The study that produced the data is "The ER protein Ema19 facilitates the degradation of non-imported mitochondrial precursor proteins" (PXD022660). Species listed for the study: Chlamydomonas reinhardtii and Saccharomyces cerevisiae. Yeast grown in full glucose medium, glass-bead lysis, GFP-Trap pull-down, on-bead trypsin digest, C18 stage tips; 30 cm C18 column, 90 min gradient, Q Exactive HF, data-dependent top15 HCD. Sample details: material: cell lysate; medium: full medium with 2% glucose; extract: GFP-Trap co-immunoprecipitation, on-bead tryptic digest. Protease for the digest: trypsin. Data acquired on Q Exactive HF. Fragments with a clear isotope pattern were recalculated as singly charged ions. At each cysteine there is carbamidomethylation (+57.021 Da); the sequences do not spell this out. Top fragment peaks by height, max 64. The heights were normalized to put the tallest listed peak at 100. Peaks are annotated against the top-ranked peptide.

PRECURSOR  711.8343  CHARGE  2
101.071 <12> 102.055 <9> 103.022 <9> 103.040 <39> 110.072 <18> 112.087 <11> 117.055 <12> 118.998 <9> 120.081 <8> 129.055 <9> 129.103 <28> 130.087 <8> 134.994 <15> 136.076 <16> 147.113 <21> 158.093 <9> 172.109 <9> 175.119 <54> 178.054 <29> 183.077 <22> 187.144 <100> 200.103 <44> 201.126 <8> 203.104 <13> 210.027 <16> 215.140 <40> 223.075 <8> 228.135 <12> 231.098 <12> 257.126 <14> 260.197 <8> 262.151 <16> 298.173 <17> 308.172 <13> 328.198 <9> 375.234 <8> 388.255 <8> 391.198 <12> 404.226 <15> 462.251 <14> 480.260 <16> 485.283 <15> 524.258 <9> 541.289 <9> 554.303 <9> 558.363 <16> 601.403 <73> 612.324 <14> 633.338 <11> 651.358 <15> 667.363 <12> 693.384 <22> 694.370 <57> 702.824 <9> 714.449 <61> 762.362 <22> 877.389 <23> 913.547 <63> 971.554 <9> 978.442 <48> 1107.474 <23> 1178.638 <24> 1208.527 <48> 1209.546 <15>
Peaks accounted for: 175.12 (y1 +R), 262.15 (y2 +S), 391.20 (y3 +E), 762.36 (y6 +EEL), 877.39 (y7 +D), 978.44 (y8 +T), 1107.47 (y9 +E), 1208.53 (y10 +T), 215.14 (b2 +TL), 158.09 (y1-NH3), 298.17 (b3-H2O), 187.14 (a2), 702.82 (prec-H2O++), 102.06 (imm E), 112.09 (imm R-NH3)
Peptide call: TLTETDEELESR, probability 99%
Elemental formula: C57H95N15O27; Precursor error: +1.3 ppm; Matched intensity: 32%; Backbone bonds with an ion: 8 of 11; From protein: DNA repair protein RAD5 (RAD5, P32849); Location: 323-334; Organism: Saccharomyces cerevisiae; Observed mass: 1421.654 Da; Residues whose order the peaks leave open: T1-L2, E7-L9